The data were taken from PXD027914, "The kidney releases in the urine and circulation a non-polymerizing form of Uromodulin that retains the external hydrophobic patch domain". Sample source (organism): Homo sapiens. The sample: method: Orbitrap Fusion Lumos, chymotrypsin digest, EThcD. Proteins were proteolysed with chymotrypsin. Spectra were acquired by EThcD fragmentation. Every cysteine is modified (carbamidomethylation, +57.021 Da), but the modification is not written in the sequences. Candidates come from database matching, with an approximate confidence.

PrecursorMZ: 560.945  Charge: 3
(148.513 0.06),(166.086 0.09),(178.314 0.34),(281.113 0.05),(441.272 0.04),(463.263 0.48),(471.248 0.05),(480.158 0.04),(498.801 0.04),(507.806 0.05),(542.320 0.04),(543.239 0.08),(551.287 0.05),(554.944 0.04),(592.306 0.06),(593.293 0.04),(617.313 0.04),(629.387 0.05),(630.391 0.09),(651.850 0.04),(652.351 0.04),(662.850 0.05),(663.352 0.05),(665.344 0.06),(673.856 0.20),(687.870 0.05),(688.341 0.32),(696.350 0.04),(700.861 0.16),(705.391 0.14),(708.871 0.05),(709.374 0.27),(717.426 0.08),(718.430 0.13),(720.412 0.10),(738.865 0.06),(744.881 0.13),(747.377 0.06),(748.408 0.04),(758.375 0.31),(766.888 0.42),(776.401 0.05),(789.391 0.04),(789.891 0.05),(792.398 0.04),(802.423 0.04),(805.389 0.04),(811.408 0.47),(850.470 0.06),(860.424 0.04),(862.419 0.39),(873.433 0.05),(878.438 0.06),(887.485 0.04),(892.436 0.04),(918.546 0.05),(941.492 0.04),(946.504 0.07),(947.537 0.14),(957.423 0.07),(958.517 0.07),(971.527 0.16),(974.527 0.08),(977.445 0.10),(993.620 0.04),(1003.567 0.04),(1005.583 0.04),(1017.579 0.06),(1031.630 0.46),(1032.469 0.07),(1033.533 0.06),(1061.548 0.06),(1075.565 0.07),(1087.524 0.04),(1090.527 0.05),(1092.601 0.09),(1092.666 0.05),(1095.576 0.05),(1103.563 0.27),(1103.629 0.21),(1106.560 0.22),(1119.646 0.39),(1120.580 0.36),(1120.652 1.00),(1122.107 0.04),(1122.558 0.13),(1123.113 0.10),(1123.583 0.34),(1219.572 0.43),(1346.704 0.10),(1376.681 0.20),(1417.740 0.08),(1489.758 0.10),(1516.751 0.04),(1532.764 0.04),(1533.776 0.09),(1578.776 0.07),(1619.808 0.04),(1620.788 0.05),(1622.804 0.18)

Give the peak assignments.
y1 at 166.09, y2 at 281.11, c4 at 463.26, b8-H2O++ at 471.25, prec-H2O+++ at 554.94, c5 at 592.31, y5 at 593.29, c10++ at 617.31, b11++ at 665.34, c11++ at 673.86, z11++ at 688.34, y11++ at 696.35, b12++ at 700.86, c6 at 705.39, c12++ at 709.37, z12++ at 738.87, b13++ at 758.38, c13++ at 766.89, z13++ at 789.39, z13++ 13C at 789.89, y7-H2O at 860.42, z7 at 862.42, y7 at 878.44, z8 at 977.45, z9 at 1090.53, z10 at 1219.57, c11 at 1346.70, z11+H at 1376.68, c12 at 1417.74, c13 at 1532.76, z13+H at 1578.78

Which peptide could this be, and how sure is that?
STTREIDREQIADF
Reliability: firm, 99%
Runners-up: none found

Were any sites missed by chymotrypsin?
Missed sites: 0.

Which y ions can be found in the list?
y1, y2, y5, y7 and y11.

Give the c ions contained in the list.
c4, c5, c6, c10, c11, c12 and c13.

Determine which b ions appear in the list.
b11, b12 and b13.